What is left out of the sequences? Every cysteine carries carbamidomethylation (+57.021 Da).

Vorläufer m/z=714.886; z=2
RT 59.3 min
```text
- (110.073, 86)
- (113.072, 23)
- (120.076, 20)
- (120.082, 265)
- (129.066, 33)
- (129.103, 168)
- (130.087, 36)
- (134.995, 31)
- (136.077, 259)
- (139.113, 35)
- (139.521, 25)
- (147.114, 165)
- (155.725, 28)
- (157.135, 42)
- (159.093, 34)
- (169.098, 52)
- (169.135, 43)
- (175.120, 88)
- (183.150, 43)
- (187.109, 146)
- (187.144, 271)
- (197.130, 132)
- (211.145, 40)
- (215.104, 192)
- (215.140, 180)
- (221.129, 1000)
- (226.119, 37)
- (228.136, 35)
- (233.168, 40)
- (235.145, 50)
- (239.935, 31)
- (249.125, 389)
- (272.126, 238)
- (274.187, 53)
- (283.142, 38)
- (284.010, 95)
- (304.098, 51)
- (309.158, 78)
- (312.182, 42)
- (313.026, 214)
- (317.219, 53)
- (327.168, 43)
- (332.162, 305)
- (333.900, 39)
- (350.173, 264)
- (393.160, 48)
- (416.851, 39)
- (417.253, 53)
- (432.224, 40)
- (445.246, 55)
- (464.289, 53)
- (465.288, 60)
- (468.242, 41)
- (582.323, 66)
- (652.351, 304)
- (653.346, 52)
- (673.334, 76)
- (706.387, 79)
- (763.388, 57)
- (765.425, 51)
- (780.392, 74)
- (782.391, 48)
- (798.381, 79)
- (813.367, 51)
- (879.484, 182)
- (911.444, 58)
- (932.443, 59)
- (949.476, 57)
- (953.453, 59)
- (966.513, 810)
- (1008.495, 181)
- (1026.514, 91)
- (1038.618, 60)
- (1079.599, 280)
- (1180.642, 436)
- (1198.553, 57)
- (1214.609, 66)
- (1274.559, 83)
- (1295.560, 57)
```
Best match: TFTISNLGMFGIK
Estimated probability: 99%
PTMs: none; Formula: C66H105N15O18S; Calculated mass: 1427.7483 Da; Explained intensity: 58%; Bonds covered: 8 of 12; Protein match: Dihydrolipoyllysine-residue acetyltransferase component of pyruvate dehydrogenase complex, mitochondrial (DLAT, P10515); Organism: Homo sapiens; Neutral mass: 1427.757 Da
Peak annotations: a2+ 221.129, y9+ 966.513, y11+ 1180.642, b2+ 249.125, b3-H2O+ 332.162, y6+ 652.351, y10+ 1079.599, internal TI-CO 187.144, imm. F 120.082, b3+ 350.173, y8+ 879.484, internal TI 215.140, y1-H2O+ 129.103, y1+ 147.114, internal TI-H2O 197.130, b4-H2O+ 445.246, y4+ 464.289, y3+ 317.219, internal GMFG 393.160, y1-NH3+ 130.087, internal NL 228.136

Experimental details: The sample was prepared from Homo sapiens. Ion dissociation was performed by HCD.